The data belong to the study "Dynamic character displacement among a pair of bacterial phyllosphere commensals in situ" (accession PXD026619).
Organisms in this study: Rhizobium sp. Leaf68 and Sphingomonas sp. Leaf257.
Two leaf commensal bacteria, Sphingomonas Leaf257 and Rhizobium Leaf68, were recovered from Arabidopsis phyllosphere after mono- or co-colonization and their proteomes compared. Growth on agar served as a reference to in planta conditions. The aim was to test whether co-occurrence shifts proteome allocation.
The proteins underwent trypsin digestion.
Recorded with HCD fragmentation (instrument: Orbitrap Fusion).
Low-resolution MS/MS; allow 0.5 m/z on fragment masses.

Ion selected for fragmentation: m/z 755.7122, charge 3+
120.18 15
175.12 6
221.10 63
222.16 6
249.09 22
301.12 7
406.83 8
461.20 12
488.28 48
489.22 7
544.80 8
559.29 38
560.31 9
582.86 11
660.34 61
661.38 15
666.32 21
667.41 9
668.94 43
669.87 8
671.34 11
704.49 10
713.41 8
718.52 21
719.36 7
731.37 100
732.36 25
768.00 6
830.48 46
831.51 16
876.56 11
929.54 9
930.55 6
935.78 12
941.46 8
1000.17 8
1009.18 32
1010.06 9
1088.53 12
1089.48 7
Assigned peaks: y1 +R 175.12, y4 +GQQ 488.28, y5 +A 559.29, y6 +T 660.34, y7 +A 731.37, y8 +V 830.48, y9 +V 929.54, y17^2 935.78, y18^2 +F 1009.18, b2 +TF 249.09, b5 +FNR 666.32, b7 +PL 876.56, b9^2 +C(cam)Q 582.86, b11^2 +GD 668.94, b12^2 +V 718.52, b13^2 +V 768.00, y7-H2O 713.41, y18-H2O^2 1000.17, a2 221.10, imm F 120.18, y4+i 489.22, y5+i 560.31, y6+i 661.38, b5+i 667.41, y7+i 732.36, y8+i 831.51, y9+i 930.55
Top candidate: TFFNRPLC(cam)QGDVVATAGQQR
ID confidence: 0.99
Runners-up: none
Formula: C97H153N31O30S
Calculated monoisotopic mass: 2264.1120 Da
Error: +1.2 ppm
Matched intensity: 86%
Backbone bonds with an ion: 12 of 19
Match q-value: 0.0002